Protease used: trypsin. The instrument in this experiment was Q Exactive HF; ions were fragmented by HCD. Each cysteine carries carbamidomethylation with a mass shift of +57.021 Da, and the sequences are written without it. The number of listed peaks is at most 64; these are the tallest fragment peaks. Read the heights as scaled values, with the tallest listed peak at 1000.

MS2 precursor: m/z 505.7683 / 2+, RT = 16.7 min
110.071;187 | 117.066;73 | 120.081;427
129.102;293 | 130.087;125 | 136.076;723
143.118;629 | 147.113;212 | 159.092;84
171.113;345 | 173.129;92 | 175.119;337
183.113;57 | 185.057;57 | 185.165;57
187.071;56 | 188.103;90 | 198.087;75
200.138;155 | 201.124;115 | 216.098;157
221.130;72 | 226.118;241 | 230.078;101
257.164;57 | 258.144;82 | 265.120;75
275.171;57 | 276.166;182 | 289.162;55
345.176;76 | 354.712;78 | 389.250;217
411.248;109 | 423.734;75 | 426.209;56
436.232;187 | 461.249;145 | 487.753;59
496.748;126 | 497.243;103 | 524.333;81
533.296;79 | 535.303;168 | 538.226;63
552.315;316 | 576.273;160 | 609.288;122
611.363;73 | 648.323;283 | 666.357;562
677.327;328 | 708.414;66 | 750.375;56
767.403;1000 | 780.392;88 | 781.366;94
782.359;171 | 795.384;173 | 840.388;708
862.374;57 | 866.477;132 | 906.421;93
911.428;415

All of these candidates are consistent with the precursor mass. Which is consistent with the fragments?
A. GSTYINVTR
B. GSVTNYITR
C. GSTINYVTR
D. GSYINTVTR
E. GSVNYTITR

The answer is B.

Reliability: firm
Annotated peaks: a2 at 117.066; Imm-Y at 136.076; y1 at 175.119; b3-H2O at 226.118; y2 at 276.166; b4 at 345.176; y3 at 389.250; y4 at 552.315; y5 at 666.357; y6-NH3 at 750.375; y6 at 767.403; y7 at 866.477
Probable co-eluting peptide: VAYTDWQK/2 at m/z 505.75, with y1 at 147.113; b2 at 171.113; y2 at 275.171; y3 at 461.249; y4 at 576.273; y5 at 677.327; y6 at 840.388; y7 at 911.428